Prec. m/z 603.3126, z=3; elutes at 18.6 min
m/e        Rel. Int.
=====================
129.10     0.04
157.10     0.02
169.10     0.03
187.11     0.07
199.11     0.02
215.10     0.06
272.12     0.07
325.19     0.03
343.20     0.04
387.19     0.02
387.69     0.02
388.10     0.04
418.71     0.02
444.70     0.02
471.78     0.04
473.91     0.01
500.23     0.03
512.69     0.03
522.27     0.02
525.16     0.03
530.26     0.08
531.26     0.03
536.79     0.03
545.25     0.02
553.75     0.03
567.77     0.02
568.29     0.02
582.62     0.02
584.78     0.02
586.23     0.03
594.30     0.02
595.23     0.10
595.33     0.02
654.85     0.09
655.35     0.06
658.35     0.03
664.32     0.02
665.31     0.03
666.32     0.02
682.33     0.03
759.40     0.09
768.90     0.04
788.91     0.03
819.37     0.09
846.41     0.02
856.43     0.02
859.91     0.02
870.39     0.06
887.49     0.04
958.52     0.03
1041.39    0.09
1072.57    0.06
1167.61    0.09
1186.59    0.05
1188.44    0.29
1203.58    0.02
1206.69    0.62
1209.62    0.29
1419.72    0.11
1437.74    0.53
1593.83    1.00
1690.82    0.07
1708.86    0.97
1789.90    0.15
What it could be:
* VDGVEVHNAKTKPREE, probability 99%
Elemental formula: C76H126N24O27
Calculated mass: 1806.9224 Da
Precursor mass error: -3.6 ppm
Bonds covered: 12 of 15
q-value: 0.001
Observed mass: 1806.916 Da
Stretches of unproven order: P13-E16
Ions assigned:
- int(GV-CO), 129.10
- int(GV), 157.10
- a(2), 187.11
- b(2), 215.10
- b(3), 272.12
- b(5), 500.23
- y(4), 530.26
- y(9)²⁺, 536.79
- y(11)²⁺, 654.85
- y(5), 658.35
- y(6), 759.40
- y(13)²⁺, 768.90
- y(14)-NH3²⁺, 788.91
- y(15)-NH3²⁺, 846.41
- y(7), 887.49
- y(8), 958.52
- y(9), 1072.57
- y(10), 1209.62
- y(12)-H2O, 1419.72
- y(12), 1437.74
- y(14), 1593.83
- y(15)-H2O, 1690.82
- y(15), 1708.86

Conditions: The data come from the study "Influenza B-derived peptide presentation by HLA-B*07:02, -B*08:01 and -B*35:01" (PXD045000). In terms of species, the sample is from Homo sapiens. A protease was not used on the sample before the peptides were measured. Instrument = Q Exactive.